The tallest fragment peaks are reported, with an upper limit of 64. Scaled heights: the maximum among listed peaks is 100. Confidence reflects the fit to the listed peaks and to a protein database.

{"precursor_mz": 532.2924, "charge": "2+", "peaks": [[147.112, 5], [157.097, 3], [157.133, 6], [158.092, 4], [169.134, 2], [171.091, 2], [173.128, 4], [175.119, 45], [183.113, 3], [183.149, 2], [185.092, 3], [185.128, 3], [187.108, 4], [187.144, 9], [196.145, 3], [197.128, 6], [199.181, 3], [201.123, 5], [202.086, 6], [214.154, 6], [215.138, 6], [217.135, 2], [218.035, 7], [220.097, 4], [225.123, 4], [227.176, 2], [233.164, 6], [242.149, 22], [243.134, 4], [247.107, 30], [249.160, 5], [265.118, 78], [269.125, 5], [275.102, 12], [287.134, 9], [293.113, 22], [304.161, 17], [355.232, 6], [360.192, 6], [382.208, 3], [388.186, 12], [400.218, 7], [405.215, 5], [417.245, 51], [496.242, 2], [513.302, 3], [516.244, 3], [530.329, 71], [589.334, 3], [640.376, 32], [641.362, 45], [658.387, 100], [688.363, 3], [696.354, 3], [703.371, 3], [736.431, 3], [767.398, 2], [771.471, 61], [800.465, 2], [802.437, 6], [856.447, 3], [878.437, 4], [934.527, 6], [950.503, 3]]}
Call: EYIQILER - confident, 99%
PTMs: none
Theoretical neutral mass: 1062.5710 Da
Precursor error: -0.7 ppm
Share of listed intensity explained: 79%
Bond coverage: 7 of 7
Neutral mass: 1062.570 Da
Residues the ladder does not order: none
Fragment matches:
ion	m/z
y(5)	658.387
a(2)	265.118
y(4)	530.329
y(6)	771.471
y(3)	417.245
y(1)	175.119
y(5)-NH3	641.362
y(5)-H2O	640.376
b(2)	293.113
int(IQ)	242.149
y(2)	304.161
b(3)-H2O	388.186
b(2)-H2O	275.102
y(2)-NH3	287.134
y(3)-NH3	400.218
int(IQI)	355.232
int(IQ-CO)	214.154
y(7)	934.527
int(LE-CO)	215.138
int(YIQ)	405.215
y(1)-NH3	158.092
int(LE-H2O)	225.123
int(LE)	243.134
b(4)-H2O	516.244
int(IL-CO)	199.181
y(4)-NH3	513.302
int(IL)	227.176

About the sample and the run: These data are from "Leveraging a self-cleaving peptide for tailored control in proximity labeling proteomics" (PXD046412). Sampled organism(s): Homo sapiens. Sample conditions: material: cells; extract: streptavidin pull-down of biotinylated proteins. Cleavage enzyme: trypsin. Acquired on Q Exactive HF. Processing: isotope clusters collapsed and converted to charge 1; other peaks left as measured.